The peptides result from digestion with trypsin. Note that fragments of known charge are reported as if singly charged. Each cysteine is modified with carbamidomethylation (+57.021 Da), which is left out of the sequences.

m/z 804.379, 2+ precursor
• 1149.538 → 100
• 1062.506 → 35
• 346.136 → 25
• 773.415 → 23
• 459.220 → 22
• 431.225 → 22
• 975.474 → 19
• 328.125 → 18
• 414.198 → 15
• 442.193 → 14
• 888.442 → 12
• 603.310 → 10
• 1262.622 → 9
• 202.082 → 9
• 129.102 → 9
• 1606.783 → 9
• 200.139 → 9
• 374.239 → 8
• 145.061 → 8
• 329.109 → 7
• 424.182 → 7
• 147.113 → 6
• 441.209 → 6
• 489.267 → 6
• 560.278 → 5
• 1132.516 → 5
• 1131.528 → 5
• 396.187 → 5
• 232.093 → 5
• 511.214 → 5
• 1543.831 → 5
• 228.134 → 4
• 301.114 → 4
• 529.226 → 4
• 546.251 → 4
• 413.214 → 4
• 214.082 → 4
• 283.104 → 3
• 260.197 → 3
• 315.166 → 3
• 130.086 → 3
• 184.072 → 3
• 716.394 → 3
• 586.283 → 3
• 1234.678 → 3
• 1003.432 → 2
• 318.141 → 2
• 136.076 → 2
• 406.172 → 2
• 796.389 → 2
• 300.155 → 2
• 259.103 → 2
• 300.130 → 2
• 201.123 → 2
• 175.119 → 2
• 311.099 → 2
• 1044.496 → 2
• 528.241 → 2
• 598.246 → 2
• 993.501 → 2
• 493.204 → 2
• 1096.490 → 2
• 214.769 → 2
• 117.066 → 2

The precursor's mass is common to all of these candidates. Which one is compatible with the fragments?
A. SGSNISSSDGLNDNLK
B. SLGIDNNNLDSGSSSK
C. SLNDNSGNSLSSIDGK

The answer is A, SGSNISSSDGLNDNLK. The counts of b and y ions that match are 17 for A, 2 for B and 3 for C.

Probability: 99%
Fragment assignments:
117.066,a2
129.102,y1-H2O
130.086,y1-NH3
145.061,b2
147.113,y1
184.072,int SN-H2O
200.139,int NI-CO
201.123,int IS
202.082,int SN
214.082,b3-H2O
228.134,int NI
232.093,b3
259.103,int GSN
260.197,y2
315.166,int SNI
318.141,a4
328.125,b4-H2O
329.109,b4-NH3
346.136,b4
374.239,y3
431.225,a5
441.209,b5-H2O
442.193,b5-NH3
459.220,b5
489.267,y4
528.241,b6-H2O
529.226,b6-NH3
546.251,b6
586.283,y5-NH3
603.310,y5
716.394,y6
773.415,y7
888.442,y8
975.474,y9
1044.496,y10-H2O
1062.506,y10
1131.528,y11-H2O
1132.516,y11-NH3
1149.538,y11
1262.622,y12